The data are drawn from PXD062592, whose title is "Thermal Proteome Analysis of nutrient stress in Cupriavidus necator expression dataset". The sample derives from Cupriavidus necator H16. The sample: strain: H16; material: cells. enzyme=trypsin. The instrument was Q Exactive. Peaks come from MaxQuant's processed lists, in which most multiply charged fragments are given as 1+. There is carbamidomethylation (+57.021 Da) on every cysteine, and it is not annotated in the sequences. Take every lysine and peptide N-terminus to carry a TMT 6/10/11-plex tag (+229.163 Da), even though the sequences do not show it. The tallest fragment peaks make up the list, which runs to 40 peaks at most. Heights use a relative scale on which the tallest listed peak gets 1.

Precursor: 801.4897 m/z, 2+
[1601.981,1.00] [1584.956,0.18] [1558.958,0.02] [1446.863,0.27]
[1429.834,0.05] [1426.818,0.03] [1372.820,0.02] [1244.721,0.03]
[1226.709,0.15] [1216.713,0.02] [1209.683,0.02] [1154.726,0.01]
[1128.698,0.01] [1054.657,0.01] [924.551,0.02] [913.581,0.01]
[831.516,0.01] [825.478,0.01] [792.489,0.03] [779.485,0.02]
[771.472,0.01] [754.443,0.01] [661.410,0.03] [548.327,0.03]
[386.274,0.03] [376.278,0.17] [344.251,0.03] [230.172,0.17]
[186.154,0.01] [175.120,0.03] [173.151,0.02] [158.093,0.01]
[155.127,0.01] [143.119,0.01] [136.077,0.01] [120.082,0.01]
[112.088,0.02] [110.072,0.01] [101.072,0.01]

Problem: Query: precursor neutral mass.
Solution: Neutral mass: 1600.965 Da; formula: (m/z − 1.00728) × 2.

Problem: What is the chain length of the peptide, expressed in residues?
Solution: Residues: 11.

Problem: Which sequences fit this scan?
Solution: RGTVQAVLGDK (0.99)

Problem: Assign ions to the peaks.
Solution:
  1601.98 precursor
  376.28 y1
  230.17 intact tag
  1226.71 b10
  548.33 y3
  792.49 precursor-H2O++
  661.41 y4
  386.27 b1
  1216.71 y10
  1209.68 b10-NH3
  924.55 b7-NH3
  112.09 immonium R-NH3
  754.44 b5-NH3
  101.07 immonium Q
  825.48 b6-NH3
  1054.66 b8
  771.47 b5
  831.52 y6